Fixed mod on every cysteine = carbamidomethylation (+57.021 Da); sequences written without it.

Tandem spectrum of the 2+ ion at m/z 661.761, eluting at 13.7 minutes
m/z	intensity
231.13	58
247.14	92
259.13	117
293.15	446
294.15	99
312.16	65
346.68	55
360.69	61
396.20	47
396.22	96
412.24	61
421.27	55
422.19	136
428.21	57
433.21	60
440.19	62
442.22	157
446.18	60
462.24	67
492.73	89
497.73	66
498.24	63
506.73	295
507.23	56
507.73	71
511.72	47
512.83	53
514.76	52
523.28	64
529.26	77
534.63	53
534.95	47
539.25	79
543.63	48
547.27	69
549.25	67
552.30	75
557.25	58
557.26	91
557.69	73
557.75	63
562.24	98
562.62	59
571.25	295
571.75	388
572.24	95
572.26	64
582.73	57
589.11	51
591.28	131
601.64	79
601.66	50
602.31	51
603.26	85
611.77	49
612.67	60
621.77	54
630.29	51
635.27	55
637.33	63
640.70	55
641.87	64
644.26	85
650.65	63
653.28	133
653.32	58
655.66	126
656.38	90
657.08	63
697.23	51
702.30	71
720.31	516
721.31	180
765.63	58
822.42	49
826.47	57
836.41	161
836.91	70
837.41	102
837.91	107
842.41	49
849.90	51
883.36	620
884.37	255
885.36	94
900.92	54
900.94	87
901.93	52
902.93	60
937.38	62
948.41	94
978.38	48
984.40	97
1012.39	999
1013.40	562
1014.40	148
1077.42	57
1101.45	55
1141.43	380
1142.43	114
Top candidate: GM[+15.9949]TREEYEEY
Est. probability: 0.99
Next best: none in contention
PTMs: oxidation on M2; Molecular formula: C55H79N13O23S; Calculated monoisotopic mass: 1321.5132 Da; Backbone bonds with an ion: 6 of 9; Protein: Complexin-4 (CPLX4, Q7Z7G2); Position in protein: 39-48; Taxon: Homo sapiens; Peptide ends: one end was not made by the enzyme
Assigned peaks:
* 293.15 = y2-H2O
* 422.19 = y3-H2O
* 440.19 = y3
* 442.22 = b7^2
* 462.24 = b4
* 506.73 = b8^2
* 571.25 = b9^2
* 591.28 = b5
* 603.26 = y4
* 702.30 = b6-H2O
* 720.31 = b6
* 721.31 = b6 M+1
* 883.36 = b7
* 884.37 = b7 M+1
* 984.40 = a8
* 1012.39 = b8
* 1013.40 = b8 M+1
* 1101.45 = y8-NH3
* 1141.43 = b9
* 1142.43 = b9 M+1

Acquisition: The sample was prepared from Homo sapiens. Conditions of this sample: material: neural retina; clinical group: healthy (no visual impairment). Cleavage enzyme: chymotrypsin. Instrument = timsTOF Pro 2. Fragment tolerance: 0.5 m/z.